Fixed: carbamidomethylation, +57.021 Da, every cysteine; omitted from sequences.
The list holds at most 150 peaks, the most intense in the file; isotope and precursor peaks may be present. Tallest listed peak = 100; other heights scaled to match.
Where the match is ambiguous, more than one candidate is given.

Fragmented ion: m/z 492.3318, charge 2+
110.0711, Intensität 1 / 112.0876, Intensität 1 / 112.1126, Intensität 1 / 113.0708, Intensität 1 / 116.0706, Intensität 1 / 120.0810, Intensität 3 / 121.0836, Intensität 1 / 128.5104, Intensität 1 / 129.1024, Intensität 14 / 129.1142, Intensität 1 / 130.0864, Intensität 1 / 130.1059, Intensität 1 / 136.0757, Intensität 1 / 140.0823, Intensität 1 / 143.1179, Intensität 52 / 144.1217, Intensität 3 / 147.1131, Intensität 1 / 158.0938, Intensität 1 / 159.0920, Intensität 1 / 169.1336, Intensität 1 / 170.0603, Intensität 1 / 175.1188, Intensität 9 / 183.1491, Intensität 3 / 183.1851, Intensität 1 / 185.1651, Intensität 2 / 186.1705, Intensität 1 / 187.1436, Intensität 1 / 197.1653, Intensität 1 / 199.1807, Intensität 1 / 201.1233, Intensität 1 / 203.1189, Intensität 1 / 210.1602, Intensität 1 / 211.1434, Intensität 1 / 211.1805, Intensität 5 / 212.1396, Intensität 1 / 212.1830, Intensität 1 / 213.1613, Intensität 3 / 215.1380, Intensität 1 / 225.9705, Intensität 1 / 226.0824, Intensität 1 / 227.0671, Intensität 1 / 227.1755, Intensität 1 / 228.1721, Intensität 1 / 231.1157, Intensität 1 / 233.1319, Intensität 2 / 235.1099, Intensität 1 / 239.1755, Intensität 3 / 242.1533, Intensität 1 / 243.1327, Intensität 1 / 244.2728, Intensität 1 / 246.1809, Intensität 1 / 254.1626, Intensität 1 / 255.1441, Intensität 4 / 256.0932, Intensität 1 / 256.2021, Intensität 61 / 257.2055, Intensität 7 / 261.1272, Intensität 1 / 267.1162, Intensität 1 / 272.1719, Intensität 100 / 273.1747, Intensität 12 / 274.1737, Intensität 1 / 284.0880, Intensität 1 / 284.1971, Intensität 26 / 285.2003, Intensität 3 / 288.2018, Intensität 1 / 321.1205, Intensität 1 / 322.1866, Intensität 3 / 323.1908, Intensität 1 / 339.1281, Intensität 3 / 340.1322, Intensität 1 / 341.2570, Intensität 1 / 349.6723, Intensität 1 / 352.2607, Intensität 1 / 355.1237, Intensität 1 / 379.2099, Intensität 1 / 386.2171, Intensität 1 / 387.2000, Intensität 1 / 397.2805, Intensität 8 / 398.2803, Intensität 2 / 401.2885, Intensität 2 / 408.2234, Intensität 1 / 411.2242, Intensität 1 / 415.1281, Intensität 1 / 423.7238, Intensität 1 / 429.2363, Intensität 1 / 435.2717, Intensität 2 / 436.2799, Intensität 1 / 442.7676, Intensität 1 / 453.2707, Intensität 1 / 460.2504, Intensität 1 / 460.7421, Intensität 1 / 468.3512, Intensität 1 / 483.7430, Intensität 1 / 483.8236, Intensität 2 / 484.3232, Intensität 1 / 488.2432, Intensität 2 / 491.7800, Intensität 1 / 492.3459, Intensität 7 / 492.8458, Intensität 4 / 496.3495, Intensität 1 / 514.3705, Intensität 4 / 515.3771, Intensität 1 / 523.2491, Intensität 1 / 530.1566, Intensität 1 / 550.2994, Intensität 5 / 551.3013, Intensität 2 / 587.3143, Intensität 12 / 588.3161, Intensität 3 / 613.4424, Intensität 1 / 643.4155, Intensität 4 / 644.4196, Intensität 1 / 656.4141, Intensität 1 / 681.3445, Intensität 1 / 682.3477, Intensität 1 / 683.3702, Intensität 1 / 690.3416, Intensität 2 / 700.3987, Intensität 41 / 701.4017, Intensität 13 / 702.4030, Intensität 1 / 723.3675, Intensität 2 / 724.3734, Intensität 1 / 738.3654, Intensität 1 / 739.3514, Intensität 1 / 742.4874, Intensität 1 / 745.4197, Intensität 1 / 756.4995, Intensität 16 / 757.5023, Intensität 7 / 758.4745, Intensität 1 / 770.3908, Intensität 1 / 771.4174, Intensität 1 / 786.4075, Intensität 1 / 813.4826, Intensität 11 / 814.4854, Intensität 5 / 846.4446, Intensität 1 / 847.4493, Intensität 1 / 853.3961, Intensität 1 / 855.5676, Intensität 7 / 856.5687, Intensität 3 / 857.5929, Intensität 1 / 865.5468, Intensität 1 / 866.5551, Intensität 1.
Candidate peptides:
#1 KVLEILLR (90%)
PTMs: none; Molecular formula: C46H86N12O11; Calculated monoisotopic mass: 982.6539 Da; Precursor mass error: -4.9 ppm; Matched intensity: 11%; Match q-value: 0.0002; Protein's organism: Scophthalmus maximus; Observed mass: 982.649 Da; Order taken from the database: none
Annotation:
  112.0876 imm R-17
  129.1142 imm R
  158.0938 y1-17
  175.1188 y1
  210.1602 b2-18
  211.1434 b2-17
  228.1721 b2
  288.2018 y2
  341.2570 b3
  401.2885 y3
  453.2707 b4-17
  483.8236 prec-17^2
  484.3232 prec-17^2 M+1
  514.3705 y4
  515.3771 y4 M+1
  643.4155 y5
  644.4196 y5 M+1
  756.4995 y6
  757.5023 y6 M+1
  855.5676 y7
  856.5687 y7 M+1

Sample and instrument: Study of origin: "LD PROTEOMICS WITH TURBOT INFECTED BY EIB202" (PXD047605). The sample was taken from Scophthalmus maximus. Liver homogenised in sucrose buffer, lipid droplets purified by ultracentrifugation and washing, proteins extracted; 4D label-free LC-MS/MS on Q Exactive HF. enzyme=trypsin. Mass spectrometer Q Exactive HF, fragmentation HCD.